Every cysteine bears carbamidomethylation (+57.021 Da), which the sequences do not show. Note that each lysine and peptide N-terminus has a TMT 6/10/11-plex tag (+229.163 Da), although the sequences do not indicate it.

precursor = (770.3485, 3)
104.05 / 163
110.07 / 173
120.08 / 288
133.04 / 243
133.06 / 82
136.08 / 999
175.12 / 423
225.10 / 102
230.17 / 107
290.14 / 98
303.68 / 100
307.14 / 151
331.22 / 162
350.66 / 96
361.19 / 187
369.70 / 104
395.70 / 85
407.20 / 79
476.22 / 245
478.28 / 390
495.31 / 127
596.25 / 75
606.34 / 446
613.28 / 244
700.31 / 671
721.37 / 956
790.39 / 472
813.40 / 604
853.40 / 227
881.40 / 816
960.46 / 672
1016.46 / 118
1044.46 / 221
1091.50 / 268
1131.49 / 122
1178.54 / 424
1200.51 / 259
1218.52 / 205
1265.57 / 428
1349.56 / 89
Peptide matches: {"TFQDCYSSMFLSHWDR": 0.99}
Formula: C100[13C]4H146N25[15N]O30S2; Error: -0.3 ppm; Bond coverage: 15 of 15; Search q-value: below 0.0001; From protein: Enoyl-CoA hydratase, mitochondrial (A0ABI7X9J1); Precursor neutral mass: 2308.024 Da; Residues the ladder does not order: none
Peak annotations:
| m/z | ion |
|---|---|
| 175.12 | y1 |
| 290.14 | y2 |
| 476.22 | y3 |
| 613.28 | y4 |
| 307.14 | y4++ |
| 700.31 | y5 |
| 350.66 | y5++ |
| 813.40 | y6 |
| 407.20 | y6++ |
| 960.46 | y7 |
| 1091.50 | y8 |
| 1178.54 | y9 |
| 1265.57 | y10 |
| 331.22 | b1 |
| 478.28 | b2 |
| 606.34 | b3 |
| 721.37 | b4 |
| 881.40 | b5 |
| 1044.46 | b6 |
| 1131.49 | b7 |
| 1218.52 | b8 |
| 1349.56 | b9 |
| 596.25 | y4-NH3 |
| 1200.51 | b8-H2O |
| 853.40 | a5 |
| 1016.46 | a6 |
| 225.10 | internal-SH |
| 104.05 | imm(M) |
| 110.07 | imm(H) |
| 120.08 | imm(F) |
| 133.04 | imm(C(cam)) |
| 136.08 | imm(Y) |
| 230.17 | tag ion |

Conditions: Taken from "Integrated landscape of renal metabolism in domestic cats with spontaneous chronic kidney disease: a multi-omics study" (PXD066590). The biological source of the sample is Felis catus. Sample details: material: kidney cortex. The protease used was trypsin. The data come from Orbitrap Fusion Lumos.